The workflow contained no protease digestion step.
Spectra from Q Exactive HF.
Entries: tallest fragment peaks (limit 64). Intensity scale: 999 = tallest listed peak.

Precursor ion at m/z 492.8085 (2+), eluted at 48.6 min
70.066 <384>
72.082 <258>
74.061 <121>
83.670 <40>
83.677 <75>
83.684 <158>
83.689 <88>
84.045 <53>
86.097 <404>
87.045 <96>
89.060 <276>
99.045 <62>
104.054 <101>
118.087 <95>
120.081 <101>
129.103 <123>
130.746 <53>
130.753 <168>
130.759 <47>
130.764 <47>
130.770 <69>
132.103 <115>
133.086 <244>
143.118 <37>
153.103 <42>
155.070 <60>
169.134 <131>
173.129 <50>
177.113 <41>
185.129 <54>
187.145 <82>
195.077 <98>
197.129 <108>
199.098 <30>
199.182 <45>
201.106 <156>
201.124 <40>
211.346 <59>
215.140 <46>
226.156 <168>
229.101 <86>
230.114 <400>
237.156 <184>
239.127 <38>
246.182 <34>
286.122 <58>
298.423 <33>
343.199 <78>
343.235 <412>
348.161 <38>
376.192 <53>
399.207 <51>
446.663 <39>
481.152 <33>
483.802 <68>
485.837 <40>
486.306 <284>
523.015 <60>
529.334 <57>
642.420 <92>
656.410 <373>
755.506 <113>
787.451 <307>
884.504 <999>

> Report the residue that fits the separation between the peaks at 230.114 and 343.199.
Observed difference: 113.085. Matching residue: leucine or isoleucine (L/I). Residue mass: 113.084.

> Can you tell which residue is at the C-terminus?
V = valine.

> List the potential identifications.
  TQILSVPKV	very strong, 99%

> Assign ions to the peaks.
70.07 imm. P | 72.08 imm. V | 74.06 a1 | 84.05 imm. Q-NH3 | 86.10 imm. L/I | 118.09 y1 | 230.11 b2 | 246.18 y2 | 343.20 b3 | 343.24 y3 | 483.80 precursor-H2O(2+) | 529.33 y5 | 642.42 y6 | 755.51 y7
Probable co-eluting peptide: VPMGIPRTL (2+), giving 132.10 y1 | 197.13 b2 | 486.31 y4 | 656.41 y6 | 787.45 y7 | 884.50 y8